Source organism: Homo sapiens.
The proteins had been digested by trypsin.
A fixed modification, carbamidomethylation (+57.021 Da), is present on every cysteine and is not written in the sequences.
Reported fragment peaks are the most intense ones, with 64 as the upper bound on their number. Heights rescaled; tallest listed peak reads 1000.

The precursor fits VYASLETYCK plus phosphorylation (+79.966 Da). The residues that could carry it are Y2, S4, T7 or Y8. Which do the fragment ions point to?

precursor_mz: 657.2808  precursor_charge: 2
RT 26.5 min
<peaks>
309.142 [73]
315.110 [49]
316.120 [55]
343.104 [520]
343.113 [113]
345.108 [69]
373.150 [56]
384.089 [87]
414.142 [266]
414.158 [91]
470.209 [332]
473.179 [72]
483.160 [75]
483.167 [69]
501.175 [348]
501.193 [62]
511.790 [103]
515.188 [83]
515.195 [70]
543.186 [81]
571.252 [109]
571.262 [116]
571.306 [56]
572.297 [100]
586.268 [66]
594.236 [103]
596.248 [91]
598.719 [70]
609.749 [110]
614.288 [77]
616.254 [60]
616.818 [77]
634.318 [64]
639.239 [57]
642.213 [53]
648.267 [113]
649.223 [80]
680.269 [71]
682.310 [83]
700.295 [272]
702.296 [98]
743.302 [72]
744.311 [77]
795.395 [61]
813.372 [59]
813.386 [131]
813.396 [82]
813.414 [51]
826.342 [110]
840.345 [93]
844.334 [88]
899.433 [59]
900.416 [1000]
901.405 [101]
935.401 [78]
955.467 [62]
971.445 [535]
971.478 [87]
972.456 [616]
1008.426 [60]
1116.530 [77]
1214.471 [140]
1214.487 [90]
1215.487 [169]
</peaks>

Assigned site Y2: VY(ph)ASLETYCK. When tested against b2 at 343.104, y7 at 900.416 and y8 at 971.445, the placement at Y2 holds and the placement at S4 does not. Checked against b2 at 343.104, y7 at 900.416 and y8 at 971.445: Y2 fits, no fit for T7. Looking at b2 at 343.104, y7 at 900.416 and y8 at 971.445, the match is with Y2, not with Y8.

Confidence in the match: almost certain, 99%
Marked peaks:
| m/z | ion |
|---|---|
| 315.110 | a2 |
| 343.104 | b2 |
| 414.142 | b3 |
| 470.209 | y3 |
| 473.179 | a4 |
| 483.167 | b4-H2O |
| 501.175 | b4 |
| 515.188 | Y(ph)ASL internal |
| 571.252 | y4 |
| 596.248 | b5-H2O |
| 648.267 | precursor-H2O(2+) |
| 700.295 | y5 |
| 743.302 | b6 |
| 813.386 | y6 |
| 826.342 | b7-H2O |
| 844.334 | b7 |
| 900.416 | y7 |
| 971.445 | y8 |
| 972.456 | y8 M+1 |
| 1214.487 | y9 |